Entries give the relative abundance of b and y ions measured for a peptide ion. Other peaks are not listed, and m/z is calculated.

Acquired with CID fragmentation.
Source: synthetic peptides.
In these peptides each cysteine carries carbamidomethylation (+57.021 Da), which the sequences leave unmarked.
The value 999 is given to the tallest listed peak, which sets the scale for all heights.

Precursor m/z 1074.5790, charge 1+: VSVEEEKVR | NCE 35
<pre>
[402.282, 300] y3
[531.325, 529] y4
[544.261, 40] b5
[660.367, 909] y5
[673.304, 110] b6
[789.410, 80] y6
[801.399, 210] b7
[888.479, 130] y7
[900.467, 999] b8
[975.511, 80] y8
</pre>

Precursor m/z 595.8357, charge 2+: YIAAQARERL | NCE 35
<pre>
[277.155, 500] b2
[288.203, 333] y2
[348.192, 333] b3
[417.246, 166] y3
[457.762, 333] y8++
[514.304, 166] y9++
[530.288, 999] b9++
[573.347, 333] y4
[774.426, 166] b7
[903.468, 833] b8
</pre>

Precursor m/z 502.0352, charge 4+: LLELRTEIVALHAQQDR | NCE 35
<pre>
[227.175, 50] b2
[428.250, 10] b7++
[469.744, 20] y8++
[484.792, 20] b8++
[512.946, 10] y13+++
[550.641, 100] y14+++
[575.820, 20] y10++
[593.655, 999] y15+++
[631.350, 170] y16+++
</pre>